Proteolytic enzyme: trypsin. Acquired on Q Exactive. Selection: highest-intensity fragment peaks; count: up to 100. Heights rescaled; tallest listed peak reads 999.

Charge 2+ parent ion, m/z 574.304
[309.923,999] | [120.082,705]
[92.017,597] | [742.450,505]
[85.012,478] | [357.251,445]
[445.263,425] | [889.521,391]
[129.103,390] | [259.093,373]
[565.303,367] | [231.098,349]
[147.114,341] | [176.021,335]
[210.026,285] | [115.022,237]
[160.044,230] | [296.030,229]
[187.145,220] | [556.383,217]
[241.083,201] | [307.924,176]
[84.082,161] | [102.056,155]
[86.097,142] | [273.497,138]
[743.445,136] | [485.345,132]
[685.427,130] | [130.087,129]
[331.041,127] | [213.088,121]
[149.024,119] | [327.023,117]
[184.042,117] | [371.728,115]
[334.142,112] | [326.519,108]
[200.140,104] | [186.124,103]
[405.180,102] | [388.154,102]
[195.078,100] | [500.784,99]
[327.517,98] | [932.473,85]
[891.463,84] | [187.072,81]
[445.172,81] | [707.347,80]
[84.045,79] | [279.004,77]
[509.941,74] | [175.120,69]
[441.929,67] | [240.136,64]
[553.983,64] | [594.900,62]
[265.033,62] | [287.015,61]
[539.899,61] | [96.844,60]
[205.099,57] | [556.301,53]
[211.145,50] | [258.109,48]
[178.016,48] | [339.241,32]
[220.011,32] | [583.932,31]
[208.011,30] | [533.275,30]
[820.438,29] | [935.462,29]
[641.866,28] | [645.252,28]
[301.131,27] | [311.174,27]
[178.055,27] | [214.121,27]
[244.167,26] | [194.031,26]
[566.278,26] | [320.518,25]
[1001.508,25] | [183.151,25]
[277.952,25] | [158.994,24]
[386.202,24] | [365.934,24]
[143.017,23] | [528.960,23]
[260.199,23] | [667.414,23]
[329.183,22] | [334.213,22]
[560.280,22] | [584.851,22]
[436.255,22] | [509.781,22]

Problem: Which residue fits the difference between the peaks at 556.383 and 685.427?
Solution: The separation is 129.044, consistent with glutamate (E) at residue mass 129.043.

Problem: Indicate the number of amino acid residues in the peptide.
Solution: Peptide length = 10 residues.

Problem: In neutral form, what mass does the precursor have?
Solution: Multiplying (m/z − 1.00728) by 2 gives a neutral mass of 1146.593 Da.

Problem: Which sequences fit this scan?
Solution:
* EEFGEAKPLK 99%

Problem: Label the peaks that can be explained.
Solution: y1 = 147.114; y2 = 260.199; y3 = 357.251; y4 = 485.345; y5 = 556.383; y6 = 685.427; y7 = 742.450; y7 2+ = 371.728; y8 = 889.521; y8 2+ = 445.263; y9 2+ = 509.781; b2 = 259.093; b9 = 1001.508; y1-H2O = 129.103; y1-NH3 = 130.087; y3-H2O = 339.241; y6-H2O = 667.414; y6-H2O 2+ = 334.213; y8-H2O 2+ = 436.255; y9-H2O 2+ = 500.784; b2-H2O = 241.083; b3-H2O = 388.154; b4-H2O = 445.172; b6-H2O = 645.252; a1 = 102.056; a2 = 231.098; prec-H2O 2+ = 565.303; int PL-CO = 183.151; int GE = 187.072; int AK = 200.140; int FG = 205.099; int PL = 211.145; int GEA = 258.109; int EAK-H2O = 311.174; int EAK = 329.183; int EFG = 334.142; int FGEA = 405.180; E-H2O immonium = 84.045; K-NH3 immonium = 84.082; L/I immonium = 86.097; F immonium = 120.082

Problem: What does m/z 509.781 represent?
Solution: m/z 509.781: y9 2+, the last 9 residues (EFGEAKPLK), charge 2+.

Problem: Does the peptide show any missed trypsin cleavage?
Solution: Zero.

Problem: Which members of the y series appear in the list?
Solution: y1, y2, y3, y4, y5, y6, y7, y8 and y9.

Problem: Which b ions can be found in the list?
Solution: b2 and b9.